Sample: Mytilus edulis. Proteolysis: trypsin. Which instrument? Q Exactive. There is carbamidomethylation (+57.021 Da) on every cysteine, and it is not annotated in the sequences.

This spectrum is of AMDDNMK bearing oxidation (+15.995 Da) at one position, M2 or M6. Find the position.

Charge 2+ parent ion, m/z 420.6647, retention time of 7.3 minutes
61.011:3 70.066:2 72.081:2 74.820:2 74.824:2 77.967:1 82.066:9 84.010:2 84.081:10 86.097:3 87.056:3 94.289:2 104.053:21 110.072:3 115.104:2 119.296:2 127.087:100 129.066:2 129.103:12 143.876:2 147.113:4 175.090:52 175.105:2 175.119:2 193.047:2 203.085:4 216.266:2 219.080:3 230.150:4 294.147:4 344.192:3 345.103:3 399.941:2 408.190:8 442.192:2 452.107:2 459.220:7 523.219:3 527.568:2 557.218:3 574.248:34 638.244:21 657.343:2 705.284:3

A modification at M6 accounts for y2 at 294.147, y3 at 408.190 and y5 at 638.244, whereas one at M2 does not. Modification site M6, peptide AMDDNM(+15.99)K.

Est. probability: 99%
Annotated peaks:
  84.081 immonium K-NH3
  87.056 immonium N
  104.053 immonium M
  129.103 y1-H2O
  147.113 y1
  175.090 a2
  203.085 b2
  230.150 y2-CH4SO
  294.147 y2
  344.192 y3-CH4SO
  345.103 int(DDN)
  408.190 y3
  459.220 y4-CH4SO
  523.219 y4
  574.248 y5-CH4SO
  638.244 y5
  705.284 y6-CH4SO